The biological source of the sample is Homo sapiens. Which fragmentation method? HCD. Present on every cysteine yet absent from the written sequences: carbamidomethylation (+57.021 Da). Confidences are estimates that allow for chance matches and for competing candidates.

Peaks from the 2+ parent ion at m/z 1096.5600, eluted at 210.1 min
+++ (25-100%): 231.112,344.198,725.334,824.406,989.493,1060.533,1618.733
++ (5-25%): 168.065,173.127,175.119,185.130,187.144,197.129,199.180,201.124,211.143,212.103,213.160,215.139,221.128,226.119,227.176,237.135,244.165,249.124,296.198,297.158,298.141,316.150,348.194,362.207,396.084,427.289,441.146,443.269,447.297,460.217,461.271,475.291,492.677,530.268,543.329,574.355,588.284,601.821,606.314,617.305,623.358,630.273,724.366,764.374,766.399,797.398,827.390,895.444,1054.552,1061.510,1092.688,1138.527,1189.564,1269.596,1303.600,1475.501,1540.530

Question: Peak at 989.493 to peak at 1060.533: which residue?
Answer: A gap of 71.040 fits alanine (A), residue mass 71.037.

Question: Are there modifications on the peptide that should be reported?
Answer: No modifications to list.

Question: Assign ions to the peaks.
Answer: 530.268 [y4], 617.305 [y5 +S], 764.374 [y6 +F], 989.493 [y8 +PQ], 1060.533 [y9 +A], 1189.564 [y10 +E], 1303.600 [y11 +N], 1618.733 [y14 +TDV], 249.124 [b2 +FT], 362.207 [b3 +L], 475.291 [b4 +I], 574.355 [b5 +V], 231.112 [b2-18], 344.198 [b3-18], 221.128 [a2], 447.297 [a4], 173.127 [VT-28 internal], 187.144 [TL-28 internal], 197.129 [TL-18 internal], 199.180 [LI-28 internal], 201.124 [VT internal], 213.160 [IV internal], 215.139 [TL internal], 226.119 [PQ internal], 227.176 [LI internal], 237.135 [HV internal], 297.158 [APQ internal], 298.141 [EAP internal], 316.150 [VTD internal], 427.289 [TLIV internal], 460.217 [PQFS internal], 725.334 [PQFSQH internal]

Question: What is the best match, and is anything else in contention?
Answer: FTLIVTDVNEAPQFSQHVF
Conf.: firm
Competing matches: nothing close

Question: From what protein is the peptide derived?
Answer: Cadherin-17 (CDH17, Q12864), residues 553 to 571.